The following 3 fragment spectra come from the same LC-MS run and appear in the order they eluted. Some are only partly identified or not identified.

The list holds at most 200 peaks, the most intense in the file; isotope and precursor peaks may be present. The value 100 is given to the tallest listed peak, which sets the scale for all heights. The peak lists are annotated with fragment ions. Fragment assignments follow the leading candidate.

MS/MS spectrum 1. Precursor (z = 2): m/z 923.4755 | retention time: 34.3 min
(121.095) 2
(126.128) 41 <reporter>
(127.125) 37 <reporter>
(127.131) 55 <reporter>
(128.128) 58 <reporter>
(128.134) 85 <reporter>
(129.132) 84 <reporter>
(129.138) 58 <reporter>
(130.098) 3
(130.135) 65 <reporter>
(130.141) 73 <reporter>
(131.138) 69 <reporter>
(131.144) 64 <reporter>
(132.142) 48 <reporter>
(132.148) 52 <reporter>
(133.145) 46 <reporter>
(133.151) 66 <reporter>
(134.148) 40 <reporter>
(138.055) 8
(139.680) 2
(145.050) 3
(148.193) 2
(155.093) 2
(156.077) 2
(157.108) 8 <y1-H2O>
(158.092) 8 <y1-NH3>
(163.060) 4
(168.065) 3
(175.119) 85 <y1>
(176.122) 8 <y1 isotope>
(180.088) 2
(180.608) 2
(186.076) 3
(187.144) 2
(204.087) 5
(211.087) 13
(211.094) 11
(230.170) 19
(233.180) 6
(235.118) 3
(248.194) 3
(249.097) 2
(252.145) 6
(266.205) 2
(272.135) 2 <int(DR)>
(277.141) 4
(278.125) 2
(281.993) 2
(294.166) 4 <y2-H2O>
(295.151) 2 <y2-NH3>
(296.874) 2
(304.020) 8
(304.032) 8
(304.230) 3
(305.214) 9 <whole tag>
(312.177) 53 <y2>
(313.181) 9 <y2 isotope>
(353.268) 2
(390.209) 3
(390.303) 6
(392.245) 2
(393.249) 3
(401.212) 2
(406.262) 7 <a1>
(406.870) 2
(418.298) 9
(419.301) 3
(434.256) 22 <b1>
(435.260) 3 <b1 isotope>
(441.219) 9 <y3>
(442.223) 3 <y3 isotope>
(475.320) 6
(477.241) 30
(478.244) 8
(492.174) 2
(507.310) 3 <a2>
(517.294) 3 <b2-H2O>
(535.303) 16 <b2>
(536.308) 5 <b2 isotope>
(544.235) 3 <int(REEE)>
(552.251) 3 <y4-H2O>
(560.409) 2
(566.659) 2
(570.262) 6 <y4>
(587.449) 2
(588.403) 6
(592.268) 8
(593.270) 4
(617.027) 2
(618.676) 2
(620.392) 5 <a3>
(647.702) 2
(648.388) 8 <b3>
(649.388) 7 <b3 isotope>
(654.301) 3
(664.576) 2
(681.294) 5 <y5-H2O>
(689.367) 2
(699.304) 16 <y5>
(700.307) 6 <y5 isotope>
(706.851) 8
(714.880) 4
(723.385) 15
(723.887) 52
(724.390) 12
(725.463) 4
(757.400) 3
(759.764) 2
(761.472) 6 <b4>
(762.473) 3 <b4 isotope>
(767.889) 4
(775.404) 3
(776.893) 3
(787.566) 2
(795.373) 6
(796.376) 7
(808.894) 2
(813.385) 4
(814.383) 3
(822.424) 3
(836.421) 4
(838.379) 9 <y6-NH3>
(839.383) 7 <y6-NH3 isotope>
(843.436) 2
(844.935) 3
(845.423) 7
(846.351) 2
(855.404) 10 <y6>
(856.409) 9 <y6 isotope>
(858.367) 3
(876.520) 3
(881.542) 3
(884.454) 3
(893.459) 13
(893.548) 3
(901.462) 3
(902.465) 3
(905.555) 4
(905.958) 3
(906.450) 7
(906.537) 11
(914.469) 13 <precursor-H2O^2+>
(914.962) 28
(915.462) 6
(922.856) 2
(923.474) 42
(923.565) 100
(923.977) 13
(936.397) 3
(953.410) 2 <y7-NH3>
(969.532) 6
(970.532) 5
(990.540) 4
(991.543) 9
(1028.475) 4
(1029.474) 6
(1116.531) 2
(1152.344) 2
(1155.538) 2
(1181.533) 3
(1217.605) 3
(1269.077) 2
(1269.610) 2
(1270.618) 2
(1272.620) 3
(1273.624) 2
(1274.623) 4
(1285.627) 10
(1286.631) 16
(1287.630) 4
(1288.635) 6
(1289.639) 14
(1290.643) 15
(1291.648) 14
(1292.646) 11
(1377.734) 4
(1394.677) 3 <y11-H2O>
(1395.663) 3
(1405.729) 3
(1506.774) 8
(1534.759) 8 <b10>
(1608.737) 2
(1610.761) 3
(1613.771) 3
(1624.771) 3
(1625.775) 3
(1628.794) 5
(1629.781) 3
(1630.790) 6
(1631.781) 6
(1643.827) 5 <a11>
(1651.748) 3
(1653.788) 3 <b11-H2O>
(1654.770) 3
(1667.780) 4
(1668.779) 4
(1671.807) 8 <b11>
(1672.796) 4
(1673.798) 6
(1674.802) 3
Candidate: (+304.21)-ETILN(+0.98)DREEEHR (0.50) or (+304.21)-ETILNDREEEHR selected as M+1 (0.40)
Deamidation and a 13C precursor both add about 1 Da.

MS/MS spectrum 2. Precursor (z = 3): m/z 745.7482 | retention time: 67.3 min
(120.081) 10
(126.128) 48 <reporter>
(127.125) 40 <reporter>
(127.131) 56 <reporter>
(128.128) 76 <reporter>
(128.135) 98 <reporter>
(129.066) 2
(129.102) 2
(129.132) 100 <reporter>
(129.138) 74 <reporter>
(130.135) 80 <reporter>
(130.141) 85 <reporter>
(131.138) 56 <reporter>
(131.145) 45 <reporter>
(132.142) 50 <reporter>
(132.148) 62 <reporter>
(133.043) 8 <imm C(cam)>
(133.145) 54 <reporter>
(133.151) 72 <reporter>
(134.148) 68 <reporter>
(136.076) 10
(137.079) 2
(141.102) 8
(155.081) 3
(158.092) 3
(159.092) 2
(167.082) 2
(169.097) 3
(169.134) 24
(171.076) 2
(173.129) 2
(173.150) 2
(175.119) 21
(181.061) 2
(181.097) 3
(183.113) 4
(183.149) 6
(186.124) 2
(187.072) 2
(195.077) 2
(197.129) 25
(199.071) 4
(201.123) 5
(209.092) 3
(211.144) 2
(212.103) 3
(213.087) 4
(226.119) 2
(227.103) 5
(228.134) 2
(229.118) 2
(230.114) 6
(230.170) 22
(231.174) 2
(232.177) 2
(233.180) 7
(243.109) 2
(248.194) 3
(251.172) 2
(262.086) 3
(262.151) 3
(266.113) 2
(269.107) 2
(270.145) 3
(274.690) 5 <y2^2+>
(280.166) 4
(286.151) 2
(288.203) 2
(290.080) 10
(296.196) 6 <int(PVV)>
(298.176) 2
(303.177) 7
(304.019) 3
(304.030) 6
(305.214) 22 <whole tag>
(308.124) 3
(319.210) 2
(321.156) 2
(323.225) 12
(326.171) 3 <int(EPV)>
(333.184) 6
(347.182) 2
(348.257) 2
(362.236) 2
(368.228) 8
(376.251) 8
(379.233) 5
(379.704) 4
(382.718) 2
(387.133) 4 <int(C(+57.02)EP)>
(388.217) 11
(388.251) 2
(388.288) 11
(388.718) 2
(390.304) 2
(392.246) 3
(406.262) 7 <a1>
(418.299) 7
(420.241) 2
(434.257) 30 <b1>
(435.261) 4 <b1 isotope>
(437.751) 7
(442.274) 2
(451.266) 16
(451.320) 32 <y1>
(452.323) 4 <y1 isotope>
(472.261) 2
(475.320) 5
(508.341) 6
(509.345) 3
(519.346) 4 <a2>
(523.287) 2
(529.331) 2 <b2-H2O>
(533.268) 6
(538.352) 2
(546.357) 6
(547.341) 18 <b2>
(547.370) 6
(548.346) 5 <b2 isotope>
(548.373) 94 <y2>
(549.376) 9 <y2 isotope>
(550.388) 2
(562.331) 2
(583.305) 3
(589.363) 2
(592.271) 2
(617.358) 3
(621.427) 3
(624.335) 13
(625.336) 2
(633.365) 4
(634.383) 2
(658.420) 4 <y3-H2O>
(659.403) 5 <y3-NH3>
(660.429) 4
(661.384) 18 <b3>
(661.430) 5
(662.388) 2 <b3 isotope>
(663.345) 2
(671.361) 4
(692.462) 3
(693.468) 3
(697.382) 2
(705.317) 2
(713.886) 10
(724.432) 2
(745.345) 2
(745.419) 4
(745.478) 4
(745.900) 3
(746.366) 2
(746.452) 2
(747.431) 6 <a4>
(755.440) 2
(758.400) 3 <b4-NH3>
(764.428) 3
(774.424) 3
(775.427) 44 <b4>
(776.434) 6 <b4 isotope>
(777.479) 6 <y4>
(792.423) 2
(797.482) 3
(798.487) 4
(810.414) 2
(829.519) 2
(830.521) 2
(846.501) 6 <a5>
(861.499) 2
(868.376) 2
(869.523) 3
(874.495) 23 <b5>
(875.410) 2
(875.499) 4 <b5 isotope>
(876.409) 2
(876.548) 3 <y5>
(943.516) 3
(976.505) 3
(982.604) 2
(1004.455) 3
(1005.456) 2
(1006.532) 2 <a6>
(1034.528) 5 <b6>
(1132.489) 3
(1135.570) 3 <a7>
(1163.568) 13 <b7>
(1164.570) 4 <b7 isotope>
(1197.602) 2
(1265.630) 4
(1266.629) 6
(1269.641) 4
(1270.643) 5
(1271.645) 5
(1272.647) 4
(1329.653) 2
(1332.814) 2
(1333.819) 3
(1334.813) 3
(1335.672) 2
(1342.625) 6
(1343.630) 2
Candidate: (+304.21)-ELNNVC(+57.02)EPVVTQPK(+304.21) (0.99)
Share of listed intensity explained: 70% | Protein: Heat shock protein 105 kDa (Hsph1, Q66HA8) | Residues the ladder does not order: P8-V9, T11-Q12

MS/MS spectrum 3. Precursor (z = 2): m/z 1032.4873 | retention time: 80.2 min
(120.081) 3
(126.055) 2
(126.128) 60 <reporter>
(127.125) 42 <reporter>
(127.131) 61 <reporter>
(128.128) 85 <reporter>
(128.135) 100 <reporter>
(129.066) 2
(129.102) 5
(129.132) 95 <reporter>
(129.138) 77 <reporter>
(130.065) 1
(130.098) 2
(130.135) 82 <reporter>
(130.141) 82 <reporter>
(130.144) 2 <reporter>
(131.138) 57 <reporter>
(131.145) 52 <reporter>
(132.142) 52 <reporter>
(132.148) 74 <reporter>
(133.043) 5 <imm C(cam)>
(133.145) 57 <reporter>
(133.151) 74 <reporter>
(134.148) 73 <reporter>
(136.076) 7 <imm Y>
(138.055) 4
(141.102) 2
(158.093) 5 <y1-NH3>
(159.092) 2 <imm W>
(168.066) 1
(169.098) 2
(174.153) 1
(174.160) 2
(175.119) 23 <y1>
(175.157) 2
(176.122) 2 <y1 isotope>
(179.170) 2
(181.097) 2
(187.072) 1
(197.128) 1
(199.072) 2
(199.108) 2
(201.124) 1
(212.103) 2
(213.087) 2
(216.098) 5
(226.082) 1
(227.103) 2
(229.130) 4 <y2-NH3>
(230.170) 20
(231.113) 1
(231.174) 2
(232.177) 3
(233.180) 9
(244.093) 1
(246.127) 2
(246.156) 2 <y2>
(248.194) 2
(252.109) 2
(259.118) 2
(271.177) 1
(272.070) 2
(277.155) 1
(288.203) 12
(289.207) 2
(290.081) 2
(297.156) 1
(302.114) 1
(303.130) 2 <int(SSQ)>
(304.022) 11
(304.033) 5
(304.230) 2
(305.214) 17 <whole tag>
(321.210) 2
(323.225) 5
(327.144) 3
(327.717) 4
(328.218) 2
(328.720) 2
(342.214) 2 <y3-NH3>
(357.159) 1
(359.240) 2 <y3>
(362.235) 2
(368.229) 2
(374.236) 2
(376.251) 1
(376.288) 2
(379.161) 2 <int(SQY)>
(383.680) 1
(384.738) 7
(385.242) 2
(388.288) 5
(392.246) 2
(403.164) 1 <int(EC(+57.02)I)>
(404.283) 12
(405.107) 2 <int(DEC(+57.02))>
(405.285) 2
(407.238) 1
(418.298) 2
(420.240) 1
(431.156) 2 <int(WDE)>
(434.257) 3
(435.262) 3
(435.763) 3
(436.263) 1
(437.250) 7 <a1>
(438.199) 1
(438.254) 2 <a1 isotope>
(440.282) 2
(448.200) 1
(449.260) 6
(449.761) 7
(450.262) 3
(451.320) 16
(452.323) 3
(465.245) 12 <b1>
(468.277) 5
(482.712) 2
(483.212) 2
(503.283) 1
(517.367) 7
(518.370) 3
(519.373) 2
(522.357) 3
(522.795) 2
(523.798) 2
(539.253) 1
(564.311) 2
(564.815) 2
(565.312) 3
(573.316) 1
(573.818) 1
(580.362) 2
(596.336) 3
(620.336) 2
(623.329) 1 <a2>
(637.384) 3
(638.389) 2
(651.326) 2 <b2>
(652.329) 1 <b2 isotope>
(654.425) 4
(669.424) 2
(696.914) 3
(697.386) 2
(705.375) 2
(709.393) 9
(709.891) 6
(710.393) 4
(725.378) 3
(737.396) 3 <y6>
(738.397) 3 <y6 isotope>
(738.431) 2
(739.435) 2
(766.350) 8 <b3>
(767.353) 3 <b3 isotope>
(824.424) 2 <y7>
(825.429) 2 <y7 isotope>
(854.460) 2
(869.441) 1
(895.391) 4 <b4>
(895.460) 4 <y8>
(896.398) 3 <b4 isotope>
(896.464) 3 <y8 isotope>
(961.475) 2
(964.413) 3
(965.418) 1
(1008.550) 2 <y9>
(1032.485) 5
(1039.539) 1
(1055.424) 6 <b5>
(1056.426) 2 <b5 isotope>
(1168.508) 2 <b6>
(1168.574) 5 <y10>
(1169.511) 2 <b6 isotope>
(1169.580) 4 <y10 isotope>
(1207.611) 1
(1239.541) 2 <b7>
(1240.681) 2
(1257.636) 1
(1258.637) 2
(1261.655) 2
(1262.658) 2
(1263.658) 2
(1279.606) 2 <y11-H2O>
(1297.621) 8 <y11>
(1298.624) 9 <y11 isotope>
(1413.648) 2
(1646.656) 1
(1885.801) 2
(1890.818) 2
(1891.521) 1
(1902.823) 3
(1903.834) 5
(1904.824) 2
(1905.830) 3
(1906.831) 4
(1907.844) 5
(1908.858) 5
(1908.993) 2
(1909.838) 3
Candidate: (+304.21)-C(+57.02)WDEC(+57.02)IASSQYLAR selected as M+1 (0.99)
Share of listed intensity explained: 76% | Protein: Xanthine dehydrogenase/oxidase (Xdh, P22985) | Residues the ladder does not order: S9-Y11

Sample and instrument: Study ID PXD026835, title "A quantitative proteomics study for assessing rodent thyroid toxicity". Sample origin: Rattus norvegicus. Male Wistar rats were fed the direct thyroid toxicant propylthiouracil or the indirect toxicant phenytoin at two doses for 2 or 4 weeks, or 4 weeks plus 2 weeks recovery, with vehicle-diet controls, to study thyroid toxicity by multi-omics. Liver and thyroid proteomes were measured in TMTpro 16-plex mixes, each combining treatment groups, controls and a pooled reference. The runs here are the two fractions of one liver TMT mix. The protease used was trypsin. Spectra were acquired by HCD fragmentation; the instrument was Q Exactive HF.